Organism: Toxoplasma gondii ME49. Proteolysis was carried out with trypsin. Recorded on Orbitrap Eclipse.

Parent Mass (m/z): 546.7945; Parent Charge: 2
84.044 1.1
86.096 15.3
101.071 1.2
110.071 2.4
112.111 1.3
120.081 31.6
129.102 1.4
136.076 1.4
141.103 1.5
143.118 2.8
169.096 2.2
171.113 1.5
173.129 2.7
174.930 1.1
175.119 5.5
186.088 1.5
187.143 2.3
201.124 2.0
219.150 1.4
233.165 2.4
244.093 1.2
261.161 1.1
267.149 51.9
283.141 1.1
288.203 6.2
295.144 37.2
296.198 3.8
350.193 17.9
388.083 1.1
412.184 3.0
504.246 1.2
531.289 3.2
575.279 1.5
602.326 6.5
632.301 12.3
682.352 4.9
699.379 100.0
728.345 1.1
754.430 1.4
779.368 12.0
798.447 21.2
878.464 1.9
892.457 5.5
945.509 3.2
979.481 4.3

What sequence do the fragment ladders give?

The neutral mass is 1091.574 Da for the 2+ precursor at m/z 546.7945.

Stepping through the y ions from the C-terminus, beginning from water plus a proton (19.018):
y1 175.119: +156.101 = R
y2 288.203: +113.084 = L/I
y4 531.289: +243.086 = a gap that fits D + Q, or E + N, or G + W (order open)
y5 602.326: +71.037 = A
y6 699.379: +97.053 = P
y7 798.447: +99.068 = V
y8 945.509: +147.062 = F
End of the y ladder to MH+: 147.07 = F

These singly charged ions give only part of the sequence: FFVPA[243.086]LR. Any L could be I.

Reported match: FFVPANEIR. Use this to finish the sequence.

The gap of 243.086 is NE, calculated 243.086.
Peptide mass: 1091.576 Da (calculated).

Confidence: 0.99
Peak annotations:
imm E-H2O: 84.044
imm L/I: 86.096
imm F: 120.081
int(PA-CO): 141.103
int(PA): 169.096
y1: 175.119
int(AN): 186.088
int(NE): 244.093
a2: 267.149
int(PAN): 283.141
y2: 288.203
b2: 295.144
y6 2+: 350.193
int(PANE): 412.184
y4: 531.289
y5: 602.326
y6-NH3: 682.352
y6: 699.379
y7: 798.447
y8: 945.509
Further peaks fit a co-eluting peptide: LSLFGAAEER, charge 2, m/z 546.79; its peaks: b2 201.124, y5 575.279, y6 632.301, y7 779.368, y8 892.457, y9 979.481